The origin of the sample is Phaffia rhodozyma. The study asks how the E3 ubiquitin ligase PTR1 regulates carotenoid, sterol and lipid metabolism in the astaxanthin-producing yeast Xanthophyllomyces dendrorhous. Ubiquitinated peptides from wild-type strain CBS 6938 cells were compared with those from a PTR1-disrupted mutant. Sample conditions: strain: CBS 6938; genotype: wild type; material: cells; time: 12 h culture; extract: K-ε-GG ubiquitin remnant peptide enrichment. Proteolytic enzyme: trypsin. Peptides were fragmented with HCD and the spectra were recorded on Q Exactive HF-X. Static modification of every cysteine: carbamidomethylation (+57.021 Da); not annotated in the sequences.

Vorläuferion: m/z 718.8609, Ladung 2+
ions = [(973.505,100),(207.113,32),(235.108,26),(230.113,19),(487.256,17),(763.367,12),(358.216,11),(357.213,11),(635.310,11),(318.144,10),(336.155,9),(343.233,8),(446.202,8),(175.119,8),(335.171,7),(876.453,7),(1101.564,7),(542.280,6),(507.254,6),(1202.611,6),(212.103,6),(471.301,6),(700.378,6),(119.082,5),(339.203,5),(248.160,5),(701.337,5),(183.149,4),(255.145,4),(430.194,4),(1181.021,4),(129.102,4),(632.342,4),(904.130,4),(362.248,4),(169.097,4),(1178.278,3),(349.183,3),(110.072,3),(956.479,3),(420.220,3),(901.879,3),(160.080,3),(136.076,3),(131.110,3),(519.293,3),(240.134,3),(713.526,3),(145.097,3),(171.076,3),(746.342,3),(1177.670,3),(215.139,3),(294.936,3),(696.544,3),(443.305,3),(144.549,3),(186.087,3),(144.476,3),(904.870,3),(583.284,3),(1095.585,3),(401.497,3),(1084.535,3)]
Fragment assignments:
| m/z | ion |
|---|---|
| 175.12 | y(1) |
| 207.11 | a(2) |
| 212.10 | int TQ-18 |
| 230.11 | int TQ |
| 235.11 | b(2) |
| 318.14 | b(3)-18 |
| 336.16 | b(3) |
| 339.20 | int QPI |
| 349.18 | y(3) |
| 420.22 | y(4) |
| 446.20 | b(4)-18 |
| 487.26 | y(9)^2+ |
| 507.25 | y(5) |
| 542.28 | y(10)-18^2+ |
| 635.31 | y(6) |
| 746.34 | y(7)-17 |
| 763.37 | y(7) |
| 876.45 | y(8) |
| 956.48 | y(9)-17 |
| 973.51 | y(9) |
| 1084.54 | y(10)-17 |
| 1101.56 | y(10) |
| 1202.61 | y(11) |
Top candidate: SFTQPIQQSASSR
Posterior probability: 99%
PTMs: none
Calculated mass: 1435.7056 Da
Error: +1.2 ppm
Cleavages seen: 10 of 12
Protein match: Lysophosphatidic acid acyltransferase endophilin/SH3GL, involved in synaptic vesicle formation (A0A0F7SV19)
Position in protein: 495-507
Species: Phaffia rhodozyma
Residues whose order the peaks leave open: S1-F2